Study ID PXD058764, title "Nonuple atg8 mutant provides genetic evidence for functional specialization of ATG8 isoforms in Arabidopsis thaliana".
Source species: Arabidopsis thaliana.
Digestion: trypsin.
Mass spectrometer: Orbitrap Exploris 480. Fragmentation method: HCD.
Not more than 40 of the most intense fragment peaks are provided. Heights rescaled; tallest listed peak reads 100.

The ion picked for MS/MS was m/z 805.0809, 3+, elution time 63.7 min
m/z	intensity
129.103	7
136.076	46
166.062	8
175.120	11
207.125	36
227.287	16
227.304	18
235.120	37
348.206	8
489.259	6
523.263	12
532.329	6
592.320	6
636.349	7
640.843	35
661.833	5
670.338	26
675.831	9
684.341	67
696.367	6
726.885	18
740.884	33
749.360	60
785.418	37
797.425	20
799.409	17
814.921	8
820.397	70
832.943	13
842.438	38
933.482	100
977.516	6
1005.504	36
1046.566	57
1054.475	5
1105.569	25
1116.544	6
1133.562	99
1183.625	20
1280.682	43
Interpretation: KLVT(fo)EADGYQPHLIAPEQGYR
Chance of being right: 65%
Not ruled out: (fo)-KLVTEADGYQPHLIAPEQGYR, 15%
Fragment ions (top candidate):
mz,ion
175.12,y1
523.26,y4
749.36,y6
820.40,y7
933.48,y8
1046.57,y9
1183.63,y10
592.32,y10^2
1280.68,y11
640.84,y11^2
814.92,y14^2
785.42,b7
842.44,b8
1005.50,b9
1133.56,b10
684.34,b12^2
740.88,b13^2
797.43,b14^2
832.94,b15^2
696.37,y12-NH3^2
1116.54,b10-NH3
675.83,b12-NH3^2
1105.57,a10
799.41,precursor-NH3^3
207.13,internal PH-CO
235.12,internal PH
348.21,internal PHL
532.33,internal PHLIA
136.08,imm(Y)